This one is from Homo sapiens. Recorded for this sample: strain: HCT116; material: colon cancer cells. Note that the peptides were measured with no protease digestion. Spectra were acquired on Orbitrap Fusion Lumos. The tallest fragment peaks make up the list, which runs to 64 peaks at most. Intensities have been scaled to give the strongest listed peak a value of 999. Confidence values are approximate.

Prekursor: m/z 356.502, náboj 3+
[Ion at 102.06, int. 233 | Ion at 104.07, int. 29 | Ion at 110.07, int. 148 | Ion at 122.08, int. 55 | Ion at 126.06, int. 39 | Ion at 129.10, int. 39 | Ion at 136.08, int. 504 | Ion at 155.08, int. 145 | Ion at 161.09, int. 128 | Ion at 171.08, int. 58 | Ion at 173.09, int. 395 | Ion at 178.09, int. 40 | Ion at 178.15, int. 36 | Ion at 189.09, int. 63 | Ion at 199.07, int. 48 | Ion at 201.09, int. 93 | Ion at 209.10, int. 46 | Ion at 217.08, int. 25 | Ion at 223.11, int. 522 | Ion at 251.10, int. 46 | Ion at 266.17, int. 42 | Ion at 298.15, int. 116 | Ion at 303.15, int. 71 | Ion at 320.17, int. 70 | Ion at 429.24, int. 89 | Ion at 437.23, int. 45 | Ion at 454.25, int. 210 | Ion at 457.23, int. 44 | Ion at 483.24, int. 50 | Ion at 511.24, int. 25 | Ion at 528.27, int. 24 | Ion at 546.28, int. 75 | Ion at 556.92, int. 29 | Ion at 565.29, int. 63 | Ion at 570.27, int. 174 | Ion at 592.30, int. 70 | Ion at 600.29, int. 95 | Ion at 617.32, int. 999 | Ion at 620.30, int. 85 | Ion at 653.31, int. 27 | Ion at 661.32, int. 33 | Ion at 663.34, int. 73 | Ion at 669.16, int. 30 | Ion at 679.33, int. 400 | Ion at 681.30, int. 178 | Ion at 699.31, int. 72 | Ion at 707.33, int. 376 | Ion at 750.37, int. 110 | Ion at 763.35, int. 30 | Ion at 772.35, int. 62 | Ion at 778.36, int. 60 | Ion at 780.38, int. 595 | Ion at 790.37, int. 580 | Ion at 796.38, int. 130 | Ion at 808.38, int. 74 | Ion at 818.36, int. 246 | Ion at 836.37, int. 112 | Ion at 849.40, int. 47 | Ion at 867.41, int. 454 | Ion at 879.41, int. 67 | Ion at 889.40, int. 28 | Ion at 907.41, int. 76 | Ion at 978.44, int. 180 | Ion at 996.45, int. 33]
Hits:
- AESYYRHAA - 0.99
Elemental formula: C47H66N14O15
Bonds covered: 8 of 8
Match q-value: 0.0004
Protein: Nonsense-mediated mRNA decay factor SMG7 (SMG7, Q92540)
Species: Homo sapiens
Order not fixed by the main ion series: none
Annotated peaks:
[Ion at 102.06, int. 233 Imm-E | Ion at 104.07, int. 29 unassigned | Ion at 110.07, int. 148 Imm-H | Ion at 122.08, int. 55 unassigned | Ion at 126.06, int. 39 unassigned | Ion at 129.10, int. 39 unassigned | Ion at 136.08, int. 504 Imm-Y | Ion at 155.08, int. 145 unassigned | Ion at 161.09, int. 128 y2 | Ion at 171.08, int. 58 unassigned | Ion at 173.09, int. 395 a2 | Ion at 178.09, int. 40 unassigned | Ion at 178.15, int. 36 unassigned | Ion at 189.09, int. 63 int(ES-CO) | Ion at 199.07, int. 48 int(ES-H2O) | Ion at 201.09, int. 93 b2 | Ion at 209.10, int. 46 int(HA) | Ion at 217.08, int. 25 int(ES) | Ion at 223.11, int. 522 int(SY-CO) | Ion at 251.10, int. 46 int(SY) | Ion at 266.17, int. 42 unassigned | Ion at 298.15, int. 116 y3 | Ion at 303.15, int. 71 unassigned | Ion at 320.17, int. 70 int(YR) | Ion at 429.24, int. 89 unassigned | Ion at 437.23, int. 45 y4-NH3 | Ion at 454.25, int. 210 y4 | Ion at 457.23, int. 44 int(YRH) | Ion at 483.24, int. 50 int(YYR) | Ion at 511.24, int. 25 unassigned | Ion at 528.27, int. 24 int(YRHA) | Ion at 546.28, int. 75 unassigned | Ion at 556.92, int. 29 unassigned | Ion at 565.29, int. 63 unassigned | Ion at 570.27, int. 174 int(SYYR) | Ion at 592.30, int. 70 unassigned | Ion at 600.29, int. 95 y5-NH3 | Ion at 617.32, int. 999 y5 | Ion at 620.30, int. 85 int(YYRH) | Ion at 653.31, int. 27 unassigned | Ion at 661.32, int. 33 unassigned | Ion at 663.34, int. 73 unassigned | Ion at 669.16, int. 30 unassigned | Ion at 679.33, int. 400 unassigned | Ion at 681.30, int. 178 unassigned | Ion at 699.31, int. 72 unassigned | Ion at 707.33, int. 376 unassigned | Ion at 750.37, int. 110 unassigned | Ion at 763.35, int. 30 y6-NH3 | Ion at 772.35, int. 62 unassigned | Ion at 778.36, int. 60 unassigned | Ion at 780.38, int. 595 y6 | Ion at 790.37, int. 580 unassigned | Ion at 796.38, int. 130 unassigned | Ion at 808.38, int. 74 unassigned | Ion at 818.36, int. 246 unassigned | Ion at 836.37, int. 112 unassigned | Ion at 849.40, int. 47 y7-H2O | Ion at 867.41, int. 454 y7 | Ion at 879.41, int. 67 unassigned | Ion at 889.40, int. 28 b7-H2O | Ion at 907.41, int. 76 b7 | Ion at 978.44, int. 180 b8 | Ion at 996.45, int. 33 y8]